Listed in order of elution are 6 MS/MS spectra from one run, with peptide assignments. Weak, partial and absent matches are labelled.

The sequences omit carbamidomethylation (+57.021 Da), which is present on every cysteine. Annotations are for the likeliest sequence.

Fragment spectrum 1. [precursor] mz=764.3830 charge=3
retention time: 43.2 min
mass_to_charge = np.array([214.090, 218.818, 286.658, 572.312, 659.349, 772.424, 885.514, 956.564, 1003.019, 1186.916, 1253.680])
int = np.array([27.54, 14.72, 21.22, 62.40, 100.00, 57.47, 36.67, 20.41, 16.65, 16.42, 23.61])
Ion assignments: y6(2+) 286.66, y6 572.31, y7 659.35, y8 772.42, y9 885.51, y10 956.56
Peptide call: TGEAM[+15.9949]AM[+15.9949]GEKPSLALISPAASAR
Estimated confidence: about even, 60%

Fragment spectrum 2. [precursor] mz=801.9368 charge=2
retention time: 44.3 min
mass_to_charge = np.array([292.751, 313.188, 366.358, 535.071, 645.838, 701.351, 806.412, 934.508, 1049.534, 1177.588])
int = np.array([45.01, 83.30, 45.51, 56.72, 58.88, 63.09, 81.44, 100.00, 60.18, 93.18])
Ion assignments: b3 313.19, y11(2+) 645.84, y12-NH3(2+) 701.35, y7 806.41, y8 934.51, y9 1049.53, y10 1177.59
Peptide call: AIQLQDKFENLGAR
Estimated confidence: highly likely, 90%
Precursor error: +4.0 ppm | Matched intensity: 79% | Stretches of unproven order: A1-Q3, F8-R14

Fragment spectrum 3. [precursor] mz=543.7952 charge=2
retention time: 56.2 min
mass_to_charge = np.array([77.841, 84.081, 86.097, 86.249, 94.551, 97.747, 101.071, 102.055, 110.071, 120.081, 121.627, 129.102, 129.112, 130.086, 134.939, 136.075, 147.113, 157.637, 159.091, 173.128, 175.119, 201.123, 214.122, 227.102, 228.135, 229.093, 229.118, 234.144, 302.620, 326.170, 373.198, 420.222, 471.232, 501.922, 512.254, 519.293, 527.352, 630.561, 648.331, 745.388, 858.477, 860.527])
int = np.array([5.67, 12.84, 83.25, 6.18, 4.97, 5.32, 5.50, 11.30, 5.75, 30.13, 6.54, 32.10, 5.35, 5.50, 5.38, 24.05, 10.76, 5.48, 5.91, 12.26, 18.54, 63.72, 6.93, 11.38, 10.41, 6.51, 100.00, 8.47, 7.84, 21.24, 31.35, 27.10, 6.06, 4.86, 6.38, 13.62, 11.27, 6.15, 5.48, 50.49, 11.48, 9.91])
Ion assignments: K-NH3 immonium 84.08, L/I immonium 86.10, E immonium 102.06, y1-H2O 129.10, y1-NH3 130.09, y1 147.11, W immonium 159.09, a2 201.12, internal PE 227.10, b2 229.12, y2 234.14, internal PEV 326.17, y6(2+) 373.20, y3 420.22, y4 519.29, y5 648.33, y6 745.39, y7 858.48
Peptide call: VELPEVWSK
Estimated confidence: almost certain, 99%
Precursor error: +0.1 ppm | Matched intensity: 70% | Stretches of unproven order: V1-E2

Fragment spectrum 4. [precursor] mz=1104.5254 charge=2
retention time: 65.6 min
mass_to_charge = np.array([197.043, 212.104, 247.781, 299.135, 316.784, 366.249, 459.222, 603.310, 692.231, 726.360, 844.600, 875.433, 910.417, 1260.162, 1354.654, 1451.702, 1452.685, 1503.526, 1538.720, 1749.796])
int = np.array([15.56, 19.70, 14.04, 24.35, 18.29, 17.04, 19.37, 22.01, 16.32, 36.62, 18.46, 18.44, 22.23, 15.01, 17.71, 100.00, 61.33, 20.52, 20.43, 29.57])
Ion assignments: internal NP 212.10, internal SNP 299.14, b5 459.22, y7 603.31, y14(2+) 726.36, y17(2+) 875.43, y9 910.42, y13 1354.65, y14 1451.70, y15 1538.72, y17 1749.80
Peptide call: SGLSNPNSPPSFLFCGPSGTGK
Estimated confidence: highly likely, 90%
Precursor error: +2.1 ppm | Matched intensity: 63% | Stretches of unproven order: S1-N5, P6-N7, P10-L13, F14-C15, G16-K22

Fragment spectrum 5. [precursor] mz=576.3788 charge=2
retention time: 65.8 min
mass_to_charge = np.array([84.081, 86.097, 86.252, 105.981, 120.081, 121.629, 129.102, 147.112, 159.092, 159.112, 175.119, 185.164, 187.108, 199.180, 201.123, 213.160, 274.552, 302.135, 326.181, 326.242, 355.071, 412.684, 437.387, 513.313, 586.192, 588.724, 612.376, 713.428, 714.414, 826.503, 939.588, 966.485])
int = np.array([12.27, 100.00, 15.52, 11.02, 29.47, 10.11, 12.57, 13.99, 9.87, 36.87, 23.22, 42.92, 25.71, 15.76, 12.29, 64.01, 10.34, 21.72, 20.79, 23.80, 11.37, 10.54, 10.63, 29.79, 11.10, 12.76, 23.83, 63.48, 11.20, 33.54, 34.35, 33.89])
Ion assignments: L/I immonium 86.10, y1 175.12, a2 185.16, internal TV 201.12, b2 213.16, y3-NH3 326.18, b3 326.24, y5 513.31, y6 612.38, y7 713.43, y8 826.50, y9 939.59
Peptide call: IVIITVGLPAR
Estimated confidence: almost certain, 99%
Precursor error: -0.6 ppm | Matched intensity: 59% | Stretches of unproven order: I1-V2, G7-A10

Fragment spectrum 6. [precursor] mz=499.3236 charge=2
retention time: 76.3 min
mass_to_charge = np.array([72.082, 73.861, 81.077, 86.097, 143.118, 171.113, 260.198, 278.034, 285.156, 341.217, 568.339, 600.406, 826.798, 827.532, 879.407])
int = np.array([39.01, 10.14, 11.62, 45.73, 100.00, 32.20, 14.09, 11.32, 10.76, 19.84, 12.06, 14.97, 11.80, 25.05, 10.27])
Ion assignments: V immonium 72.08, L/I immonium 86.10, a2 143.12, b2 171.11, y2 260.20, b3 285.16, internal NLL 341.22, y5 600.41, y7 827.53
Peptide call: AVNLLNLLK
Estimated confidence: almost certain, 99%
Precursor error: -0.5 ppm | Matched intensity: 82% | Stretches of unproven order: A1-V2, L5-L7, L8-K9

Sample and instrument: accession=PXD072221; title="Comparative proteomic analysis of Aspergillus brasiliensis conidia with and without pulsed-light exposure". Biological source: Aspergillus brasiliensis CBS 101740. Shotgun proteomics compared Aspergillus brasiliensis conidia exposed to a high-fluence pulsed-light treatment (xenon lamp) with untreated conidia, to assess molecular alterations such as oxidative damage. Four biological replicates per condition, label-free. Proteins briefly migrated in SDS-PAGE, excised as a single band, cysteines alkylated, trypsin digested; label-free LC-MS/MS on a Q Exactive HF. The sample: strain: CBS 101740; material: conidia; treatment: untreated control; dose: 0 J/cm2. Peptides were generated by digestion with trypsin. The instrument in this experiment was Q Exactive HF.